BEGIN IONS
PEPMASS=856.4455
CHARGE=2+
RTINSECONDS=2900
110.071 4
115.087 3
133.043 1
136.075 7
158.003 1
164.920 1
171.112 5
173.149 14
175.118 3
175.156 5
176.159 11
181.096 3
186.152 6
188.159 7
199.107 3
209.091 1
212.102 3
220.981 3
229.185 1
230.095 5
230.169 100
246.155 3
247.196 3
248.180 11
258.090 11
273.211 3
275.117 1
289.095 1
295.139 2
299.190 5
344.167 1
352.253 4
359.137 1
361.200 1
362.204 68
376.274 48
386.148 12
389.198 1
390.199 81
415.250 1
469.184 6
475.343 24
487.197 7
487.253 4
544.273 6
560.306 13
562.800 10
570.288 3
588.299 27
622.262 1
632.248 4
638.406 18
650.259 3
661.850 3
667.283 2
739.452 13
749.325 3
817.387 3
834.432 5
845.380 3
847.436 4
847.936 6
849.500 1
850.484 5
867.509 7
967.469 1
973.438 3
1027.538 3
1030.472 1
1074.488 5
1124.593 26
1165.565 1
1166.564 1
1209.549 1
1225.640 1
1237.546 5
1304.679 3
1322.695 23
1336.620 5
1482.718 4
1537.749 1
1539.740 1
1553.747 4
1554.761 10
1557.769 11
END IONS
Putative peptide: (tmt)-C(cam)PTPC(cam)QTYVK(tmt) (confidence 0.99)
Monoisotopic mass: 1710.8839 Da
Mass error: -4.3 ppm
Explained intensity: 78%
Protein's organism: Mus musculus
Matched peaks:
immonium C(cam) 133.04
immonium Y 136.08
int. PT-CO 171.11
int. PT-H2O 181.10
int. PT 199.11
int. PC(cam)-CO 230.10
cleaved tag 230.17
int. PC(cam) 258.09
int. C(cam)Q 289.10
int. TPC(cam) 359.14
a1 362.20
y1 376.27
int. PC(cam)Q 386.15
b1 390.20
y2 475.34
int. TPC(cam)Q 487.20
b2 487.25
a3 560.31
y7(2+) 562.80
b3-H2O 570.29
b3 588.30
y3 638.41
int. PC(cam)QTY 650.26
y9(2+) 661.85
y4 739.45
int. PC(cam)QTYV 749.33
a5 817.39
b5 845.38
precursor-H2O(2+) 847.44
precursor-NH3(2+) 847.94
y5-H2O 849.50
y5-NH3 850.48
y5 867.51
b6 973.44
y6 1027.54
b7 1074.49
y7 1124.59
a8 1209.55
y8 1225.64
b8 1237.55
y9-H2O 1304.68
y9 1322.70
b9 1336.62

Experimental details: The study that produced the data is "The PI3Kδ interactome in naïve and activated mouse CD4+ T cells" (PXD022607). Sample: Mus musculus. Recorded for this sample: material: CD4+ T cell blasts; extract: streptavidin affinity purification; mixed: p110δ-AviTag vs control pull-down, unstimulated vs TCR-stimulated. Proteins were subjected to digestion with trypsin. Instrument: Q Exactive Plus; fragmentation: HCD.